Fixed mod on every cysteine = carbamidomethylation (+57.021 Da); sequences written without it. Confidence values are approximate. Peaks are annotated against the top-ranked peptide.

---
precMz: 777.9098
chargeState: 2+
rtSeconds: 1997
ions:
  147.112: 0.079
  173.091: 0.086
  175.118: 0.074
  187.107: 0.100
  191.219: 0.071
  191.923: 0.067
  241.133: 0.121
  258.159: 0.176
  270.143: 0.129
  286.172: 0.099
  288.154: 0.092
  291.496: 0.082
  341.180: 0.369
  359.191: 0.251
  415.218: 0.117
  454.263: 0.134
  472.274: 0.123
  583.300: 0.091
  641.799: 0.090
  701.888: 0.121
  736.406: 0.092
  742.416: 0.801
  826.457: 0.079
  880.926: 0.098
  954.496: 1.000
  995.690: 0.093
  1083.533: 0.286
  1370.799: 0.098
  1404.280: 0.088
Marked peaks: y1 at 175.118, y6 at 742.416, y8 at 954.496, y9 at 1083.533, b2 at 187.107, b3 at 288.154, b4 at 359.191, b5 at 472.274, b3-H2O at 270.143, b4-H2O at 341.180, b5-H2O at 454.263, b6-H2O at 583.300, internal TA at 173.091, internal TAI at 286.172, internal TAIE at 415.218
Ranking:
1) SVTAIEPDPQTLQR (99%)
Theoretical neutral mass: 1553.8049 Da | Precursor error: +0.1 ppm | Intensity explained: 73% | Cleavages seen: 7 of 13 | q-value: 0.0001 | Protein: SAM-dependent methyltransferase (MSMEI_4591, I7G5V2) | Position in protein: 48-61 | Taxon: Mycolicibacterium smegmatis | Precursor neutral mass: 1553.805 Da

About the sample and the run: Species sampled: Mycolicibacterium smegmatis. Recorded for this sample: material: cells; genotype: ApeB-FLAG; treatment: anhydrotetracycline induction; dose: 10 ng/mL anhydrotetracycline; time: stationary phase (24 h); medium: Middlebrook 7H9 with 0.2% glycerol and 0.05% Tween 80; extract: anti-FLAG immunoprecipitation eluate. Proteolysis: trypsin. Acquired on Orbitrap Fusion Lumos with HCD.